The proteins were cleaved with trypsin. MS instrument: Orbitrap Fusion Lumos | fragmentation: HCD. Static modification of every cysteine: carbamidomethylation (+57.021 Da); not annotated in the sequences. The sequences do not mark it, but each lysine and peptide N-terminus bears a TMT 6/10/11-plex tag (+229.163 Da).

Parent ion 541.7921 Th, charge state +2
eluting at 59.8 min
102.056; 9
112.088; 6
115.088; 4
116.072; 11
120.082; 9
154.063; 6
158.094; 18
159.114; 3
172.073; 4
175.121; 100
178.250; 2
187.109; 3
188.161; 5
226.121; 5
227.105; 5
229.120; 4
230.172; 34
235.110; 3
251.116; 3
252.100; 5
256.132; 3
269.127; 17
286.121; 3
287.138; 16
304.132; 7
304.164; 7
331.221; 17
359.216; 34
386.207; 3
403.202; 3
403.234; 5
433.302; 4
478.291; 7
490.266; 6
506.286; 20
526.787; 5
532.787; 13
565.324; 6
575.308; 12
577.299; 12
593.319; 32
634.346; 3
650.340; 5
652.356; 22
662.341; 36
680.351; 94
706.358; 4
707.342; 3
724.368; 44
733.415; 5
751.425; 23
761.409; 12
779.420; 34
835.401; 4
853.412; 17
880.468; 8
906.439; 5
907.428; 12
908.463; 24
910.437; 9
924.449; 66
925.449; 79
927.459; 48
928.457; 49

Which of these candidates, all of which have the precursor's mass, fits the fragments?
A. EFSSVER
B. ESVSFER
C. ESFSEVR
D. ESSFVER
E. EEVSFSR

Option: A; peptide: EFSSVER.

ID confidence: 99%
Fragment annotation: 175.121 = y1, 680.351 = b4, 724.368 = y6, 662.341 = b4-H2O, 359.216 = b1, 230.172 = whole tag, 779.420 = b5, 593.319 = b3, 908.463 = b6, 751.425 = a5, 652.356 = a4, 506.286 = b2, 158.094 = y1-NH3, 331.221 = a1, 287.138 = y2-NH3, 532.787 = p-H2O^2+, 577.299 = y5, 761.409 = b5-H2O, 575.308 = b3-H2O, 102.056 = imm E, 120.082 = imm F, 880.468 = a6, 478.291 = a2, 304.164 = y2, 490.266 = y4, 112.088 = imm R-NH3, 565.324 = a3, 403.234 = y3, 229.120 = internal-VE, 706.358 = y6-H2O, 159.114 = internal-SV-CO, 235.110 = internal-FS, 386.207 = y3-NH3, 707.342 = y6-NH3, 187.109 = internal-SV